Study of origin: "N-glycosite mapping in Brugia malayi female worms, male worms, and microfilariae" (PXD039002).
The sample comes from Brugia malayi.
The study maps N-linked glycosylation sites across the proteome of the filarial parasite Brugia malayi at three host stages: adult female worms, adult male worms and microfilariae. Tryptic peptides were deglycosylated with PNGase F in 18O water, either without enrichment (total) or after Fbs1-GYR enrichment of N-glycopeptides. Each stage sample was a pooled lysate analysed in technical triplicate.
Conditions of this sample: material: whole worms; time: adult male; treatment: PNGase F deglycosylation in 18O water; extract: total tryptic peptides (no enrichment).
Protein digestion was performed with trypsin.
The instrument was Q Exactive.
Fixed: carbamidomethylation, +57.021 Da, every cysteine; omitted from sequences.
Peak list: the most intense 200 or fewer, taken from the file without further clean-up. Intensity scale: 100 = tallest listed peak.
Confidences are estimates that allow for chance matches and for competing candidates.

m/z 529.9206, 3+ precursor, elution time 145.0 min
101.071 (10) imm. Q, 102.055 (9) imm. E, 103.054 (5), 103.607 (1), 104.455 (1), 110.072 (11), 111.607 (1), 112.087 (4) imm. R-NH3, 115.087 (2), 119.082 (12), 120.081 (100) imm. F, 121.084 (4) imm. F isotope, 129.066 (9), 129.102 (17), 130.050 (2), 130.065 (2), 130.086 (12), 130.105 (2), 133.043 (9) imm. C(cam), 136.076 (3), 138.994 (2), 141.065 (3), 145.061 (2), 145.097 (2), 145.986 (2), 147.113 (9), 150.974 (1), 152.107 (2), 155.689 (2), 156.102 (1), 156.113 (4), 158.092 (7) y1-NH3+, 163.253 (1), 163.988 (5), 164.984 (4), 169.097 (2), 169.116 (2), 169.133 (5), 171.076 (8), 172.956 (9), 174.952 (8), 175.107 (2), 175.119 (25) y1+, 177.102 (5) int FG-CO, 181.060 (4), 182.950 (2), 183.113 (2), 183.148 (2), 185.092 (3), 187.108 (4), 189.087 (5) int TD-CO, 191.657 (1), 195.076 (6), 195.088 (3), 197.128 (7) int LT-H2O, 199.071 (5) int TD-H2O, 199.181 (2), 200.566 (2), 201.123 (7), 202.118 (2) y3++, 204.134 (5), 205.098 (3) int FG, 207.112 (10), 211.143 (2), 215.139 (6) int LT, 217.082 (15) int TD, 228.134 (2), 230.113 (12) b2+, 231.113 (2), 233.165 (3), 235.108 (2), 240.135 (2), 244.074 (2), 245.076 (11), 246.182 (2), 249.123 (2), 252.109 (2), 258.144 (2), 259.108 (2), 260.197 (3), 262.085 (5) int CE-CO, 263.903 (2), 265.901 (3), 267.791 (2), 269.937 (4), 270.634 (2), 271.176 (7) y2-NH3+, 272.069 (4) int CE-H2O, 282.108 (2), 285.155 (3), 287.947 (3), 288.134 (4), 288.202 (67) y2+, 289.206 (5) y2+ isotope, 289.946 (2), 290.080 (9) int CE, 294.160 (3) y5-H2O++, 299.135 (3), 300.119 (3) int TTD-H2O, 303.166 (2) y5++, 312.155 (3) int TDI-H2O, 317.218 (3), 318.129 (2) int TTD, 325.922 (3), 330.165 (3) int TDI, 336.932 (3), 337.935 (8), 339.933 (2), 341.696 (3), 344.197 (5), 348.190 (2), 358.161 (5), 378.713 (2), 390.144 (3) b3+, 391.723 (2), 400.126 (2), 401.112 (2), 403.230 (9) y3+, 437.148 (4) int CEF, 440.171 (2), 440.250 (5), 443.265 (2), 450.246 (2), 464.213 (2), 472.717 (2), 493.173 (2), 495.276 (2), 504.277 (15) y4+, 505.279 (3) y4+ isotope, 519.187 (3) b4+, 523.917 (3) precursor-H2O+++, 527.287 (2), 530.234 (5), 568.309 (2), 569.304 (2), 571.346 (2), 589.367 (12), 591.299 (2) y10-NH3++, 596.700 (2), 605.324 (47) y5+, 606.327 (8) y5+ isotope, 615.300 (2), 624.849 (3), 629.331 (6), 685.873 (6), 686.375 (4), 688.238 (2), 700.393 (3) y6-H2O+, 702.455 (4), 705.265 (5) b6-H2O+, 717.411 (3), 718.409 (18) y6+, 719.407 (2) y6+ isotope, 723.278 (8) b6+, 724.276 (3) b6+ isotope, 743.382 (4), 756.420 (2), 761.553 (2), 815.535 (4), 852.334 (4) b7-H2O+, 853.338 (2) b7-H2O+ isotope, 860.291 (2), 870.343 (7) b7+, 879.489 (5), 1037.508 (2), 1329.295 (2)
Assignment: TQCEFGFLTTDIR
Chance of being right: 99%
Modified residues: only the fixed ones
Molecular formula: C69H106N18O23S
Monoisotopic mass: 1586.7399 Da
Cleavages seen: 10 of 12
Protein match: Prion-like-, putative (Bma-ketn-1, A0A4E9FQM8)
Position in protein: 1451-1463
Observed mass: 1586.740 Da
Order not shown by the fragments: T1-Q2, F5-G6